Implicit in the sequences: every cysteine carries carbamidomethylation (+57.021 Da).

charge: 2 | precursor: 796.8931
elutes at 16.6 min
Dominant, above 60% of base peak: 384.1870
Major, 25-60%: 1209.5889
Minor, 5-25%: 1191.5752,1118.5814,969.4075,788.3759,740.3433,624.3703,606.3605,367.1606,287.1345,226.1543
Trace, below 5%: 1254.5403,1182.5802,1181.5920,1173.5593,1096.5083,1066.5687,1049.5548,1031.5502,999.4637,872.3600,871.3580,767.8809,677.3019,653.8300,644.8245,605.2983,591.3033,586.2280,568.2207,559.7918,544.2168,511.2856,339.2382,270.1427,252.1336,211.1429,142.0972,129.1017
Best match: IPKPSTPPGSSCPPGN, very high
Molecular formula: C68H109N19O23S | Monoisotopic mass: 1591.7664 Da | Bond coverage: 8 of 15 | Measured neutral mass: 1591.772 Da | Cleavage: one end was not made by the enzyme | Residues whose order the peaks leave open: P4-T6, P8-S11, P14-N16
Peak annotations: 211.1429 -> b2; 226.1543 -> internal PK; 252.1336 -> internal PPG; 287.1345 -> y3; 339.2382 -> b3; 367.1606 -> y4-NH3; 384.1870 -> y4; 511.2856 -> internal PKPST; 544.2168 -> y5; 586.2280 -> internal PPGSSC; 605.2983 -> b12 2+; 606.3605 -> b6-H2O; 624.3703 -> b6; 644.8245 -> b13-H2O 2+; 653.8300 -> b13 2+; 740.3433 -> y15 2+; 788.3759 -> parent-NH3 2+; 872.3600 -> y9; 969.4075 -> y10; 1031.5502 -> b11-H2O; 1049.5548 -> b11; 1181.5920 -> a12; 1191.5752 -> b12-H2O; 1209.5889 -> b12; 1254.5403 -> y13

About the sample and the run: Sample origin: Homo sapiens. Sample details: strain: IM-9; material: cells; genotype: overexpression of HA-PTTG1; treatment: anti-HA immunoprecipitation (bait HA-PTTG1); extract: anti-HA agarose immunoprecipitate, SDS-PAGE gel bands. Protease used: trypsin. These are HCD spectra acquired on LTQ Orbitrap.